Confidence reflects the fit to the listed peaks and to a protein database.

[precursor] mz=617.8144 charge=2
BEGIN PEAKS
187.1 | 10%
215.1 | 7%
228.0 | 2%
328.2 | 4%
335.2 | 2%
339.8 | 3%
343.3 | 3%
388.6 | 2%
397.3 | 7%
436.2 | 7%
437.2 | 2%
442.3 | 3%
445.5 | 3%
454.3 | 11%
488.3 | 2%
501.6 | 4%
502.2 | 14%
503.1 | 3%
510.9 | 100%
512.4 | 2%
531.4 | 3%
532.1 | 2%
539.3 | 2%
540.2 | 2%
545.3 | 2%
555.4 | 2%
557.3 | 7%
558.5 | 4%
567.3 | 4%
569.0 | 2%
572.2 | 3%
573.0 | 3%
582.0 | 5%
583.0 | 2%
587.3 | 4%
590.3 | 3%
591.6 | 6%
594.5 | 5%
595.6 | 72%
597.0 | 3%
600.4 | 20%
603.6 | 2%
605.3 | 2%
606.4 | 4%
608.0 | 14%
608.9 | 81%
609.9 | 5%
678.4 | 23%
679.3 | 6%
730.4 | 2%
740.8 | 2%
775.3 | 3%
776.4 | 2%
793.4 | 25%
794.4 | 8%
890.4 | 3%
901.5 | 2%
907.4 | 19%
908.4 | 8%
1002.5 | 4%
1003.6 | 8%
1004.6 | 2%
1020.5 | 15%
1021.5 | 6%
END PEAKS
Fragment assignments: y2 +C(cam)R (335.2); y3 +T (436.2); y6 +NGK(cm) (793.4); y7 +N (907.4); y7^2 (454.3); y8 +L (1020.5); y8^2 (510.9); y9^2 +I (567.3); b2 +TI (215.1); b3 +L (328.2); b4 +N (442.3); y6-H2O (775.3); y7-NH3 (890.4); y8-H2O (1002.5); y8-NH3 (1003.6); b5-NH3 (539.3); a2 (187.1); y8-H2O^2 or y8-NH3^2 (502.2); prec-H2O^2 (608.9); y3 13C (437.2); y6 13C (794.4); y7 13C (908.4); y8-NH3 13C (1004.6); y8 13C (1021.5)
Putative IDs: {"TILNNGK(cm)TC(cam)R": "75%"}
Neutral mass: 1233.614 Da

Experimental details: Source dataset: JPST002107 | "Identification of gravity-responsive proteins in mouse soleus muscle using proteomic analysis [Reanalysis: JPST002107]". The sample was prepared from Mus musculus. Proteolytic enzyme: trypsin. Data were collected on LTQ Orbitrap Elite. Fragment m/z values are accurate only to about 0.5.